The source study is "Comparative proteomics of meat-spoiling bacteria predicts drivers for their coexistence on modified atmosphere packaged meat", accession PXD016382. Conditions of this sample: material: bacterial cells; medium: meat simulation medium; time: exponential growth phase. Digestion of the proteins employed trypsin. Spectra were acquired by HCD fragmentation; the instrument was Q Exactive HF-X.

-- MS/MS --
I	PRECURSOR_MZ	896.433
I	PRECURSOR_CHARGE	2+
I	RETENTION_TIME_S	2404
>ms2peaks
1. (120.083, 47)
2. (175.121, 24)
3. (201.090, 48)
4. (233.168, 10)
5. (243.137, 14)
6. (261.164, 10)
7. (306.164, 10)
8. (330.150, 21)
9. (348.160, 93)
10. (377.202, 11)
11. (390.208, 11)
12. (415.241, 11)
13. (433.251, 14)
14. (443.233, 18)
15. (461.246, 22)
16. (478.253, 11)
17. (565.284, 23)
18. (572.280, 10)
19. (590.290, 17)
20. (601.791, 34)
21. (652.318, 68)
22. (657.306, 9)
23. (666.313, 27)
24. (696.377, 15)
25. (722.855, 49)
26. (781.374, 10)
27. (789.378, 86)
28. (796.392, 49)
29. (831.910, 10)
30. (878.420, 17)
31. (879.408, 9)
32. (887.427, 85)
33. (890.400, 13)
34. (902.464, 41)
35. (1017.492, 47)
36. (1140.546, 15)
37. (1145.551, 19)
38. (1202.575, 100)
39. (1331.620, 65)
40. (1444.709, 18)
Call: EAFLEGQDIHSSTAMR, probability 99%
Backbone bonds with an ion: 15 of 15 | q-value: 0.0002
Identified fragments: 1202.575 (y11), 348.160 (b3), 789.378 (y7), 887.427 (precursor-H2O²⁺), 652.318 (y6), 1331.620 (y12), 796.392 (y14²⁺), 722.855 (y13²⁺), 201.090 (b2), 120.083 (imm. F), 1017.492 (y9), 902.464 (y8), 601.791 (y11²⁺), 666.313 (y12²⁺), 175.121 (y1), 565.284 (y5), 461.246 (b4), 330.150 (b3-H2O), 1145.551 (y10), 1444.709 (y13), 443.233 (b4-H2O), 590.290 (b5), 1140.546 (b10), 243.137 (int LE), 433.251 (a4), 890.400 (b8), 377.202 (y3), 478.253 (y4), 390.208 (int FLE), 306.164 (y2), 233.168 (int FL-CO), 831.910 (y15²⁺), 572.280 (b5-H2O), 261.164 (int FL), 657.306 (y12-H2O²⁺)